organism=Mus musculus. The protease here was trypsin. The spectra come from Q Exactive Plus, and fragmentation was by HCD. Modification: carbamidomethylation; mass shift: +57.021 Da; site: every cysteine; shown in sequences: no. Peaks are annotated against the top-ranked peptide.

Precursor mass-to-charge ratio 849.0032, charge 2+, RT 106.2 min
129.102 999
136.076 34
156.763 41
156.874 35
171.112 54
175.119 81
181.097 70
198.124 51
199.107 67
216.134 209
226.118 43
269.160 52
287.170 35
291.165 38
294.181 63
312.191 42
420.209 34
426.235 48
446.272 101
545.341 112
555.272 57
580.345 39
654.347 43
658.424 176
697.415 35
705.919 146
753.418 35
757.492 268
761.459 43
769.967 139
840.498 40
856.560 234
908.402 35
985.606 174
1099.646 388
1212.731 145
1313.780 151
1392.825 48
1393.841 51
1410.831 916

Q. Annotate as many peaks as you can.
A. 175.119 -> y1 +R, 446.272 -> y4 +SAI, 545.341 -> y5 +V, 658.424 -> y6 +I, 757.492 -> y7 +V, 856.560 -> y8 +V, 985.606 -> y9 +E, 1099.646 -> y10 +N, 1212.731 -> y11 +L, 1313.780 -> y12 +T, 1410.831 -> y13 +P, 705.919 -> y13(2+), 769.967 -> y14(2+) +K, 287.170 -> b3 +ASK, 1392.825 -> y13-H2O, 761.459 -> y14-NH3(2+), 269.160 -> b3-H2O, 580.345 -> b6-H2O, 171.112 -> internal-PT-CO, 181.097 -> internal-PT-H2O, 198.124 -> internal-SK-H2O, 199.107 -> internal-PT, 216.134 -> internal-SK, 294.181 -> internal-PTL-H2O, 312.191 -> internal-PTL, 426.235 -> internal-PTLN, 654.347 -> internal-PTLNEV

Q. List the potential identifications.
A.
* ASKPTLNEVVIVSAIR: high, 99%

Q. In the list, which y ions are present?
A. y1, y4, y5, y6, y7, y8, y9, y10, y11, y12, y13 and y14.

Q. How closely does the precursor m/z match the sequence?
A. Expected m/z 849.0014; deviation +2.1 ppm.